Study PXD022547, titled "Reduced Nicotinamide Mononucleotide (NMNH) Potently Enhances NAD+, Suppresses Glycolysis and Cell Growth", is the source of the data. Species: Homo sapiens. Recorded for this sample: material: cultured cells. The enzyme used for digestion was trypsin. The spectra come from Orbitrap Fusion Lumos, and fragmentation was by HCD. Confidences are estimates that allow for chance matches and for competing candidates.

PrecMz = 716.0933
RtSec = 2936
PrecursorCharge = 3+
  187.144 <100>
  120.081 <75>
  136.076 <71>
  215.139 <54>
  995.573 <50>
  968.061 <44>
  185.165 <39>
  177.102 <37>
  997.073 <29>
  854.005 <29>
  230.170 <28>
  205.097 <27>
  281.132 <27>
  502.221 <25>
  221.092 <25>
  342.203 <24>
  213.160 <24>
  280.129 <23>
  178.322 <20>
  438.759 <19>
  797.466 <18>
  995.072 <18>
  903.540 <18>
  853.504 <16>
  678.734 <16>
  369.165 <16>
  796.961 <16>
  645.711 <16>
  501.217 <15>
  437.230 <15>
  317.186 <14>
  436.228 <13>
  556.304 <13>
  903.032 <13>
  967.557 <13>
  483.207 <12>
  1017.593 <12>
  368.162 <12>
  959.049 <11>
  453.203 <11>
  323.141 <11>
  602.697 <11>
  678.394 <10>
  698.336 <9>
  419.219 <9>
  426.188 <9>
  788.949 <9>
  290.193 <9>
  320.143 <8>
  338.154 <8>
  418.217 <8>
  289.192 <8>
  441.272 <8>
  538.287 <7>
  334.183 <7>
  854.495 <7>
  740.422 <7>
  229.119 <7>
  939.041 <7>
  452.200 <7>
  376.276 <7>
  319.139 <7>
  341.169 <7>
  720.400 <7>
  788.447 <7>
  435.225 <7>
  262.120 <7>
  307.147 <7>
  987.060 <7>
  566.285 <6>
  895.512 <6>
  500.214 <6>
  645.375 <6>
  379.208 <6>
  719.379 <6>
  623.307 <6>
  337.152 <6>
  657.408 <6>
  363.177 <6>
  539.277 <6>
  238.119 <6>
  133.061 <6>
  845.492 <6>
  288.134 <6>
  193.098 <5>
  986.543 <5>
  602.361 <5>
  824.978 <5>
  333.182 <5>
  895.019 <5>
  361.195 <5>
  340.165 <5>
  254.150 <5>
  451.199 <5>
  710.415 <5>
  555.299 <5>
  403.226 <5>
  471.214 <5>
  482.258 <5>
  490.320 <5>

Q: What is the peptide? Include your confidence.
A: IVEVLLMK[TMT6plex]DRETNK[TMT6plex]
Est. probability: 99%

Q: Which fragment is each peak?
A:
  185.165 a2
  213.160 b2
  230.170 tag ion
  342.203 b3
  376.276 y1
  438.759 y5++
  441.272 b4
  490.320 y2
  602.361 y11+++
  602.697 y11+++ isotope
  645.375 y12+++
  710.415 parent-NH3+++
  720.400 y4
  740.422 y8++
  788.447 y9-NH3++
  788.949 y9-NH3++ isotope
  796.961 y9++
  797.466 y9++ isotope
  853.504 y10++
  854.005 y10++ isotope
  903.032 y11++
  903.540 y11++ isotope
  959.049 y12-NH3++
  967.557 y12++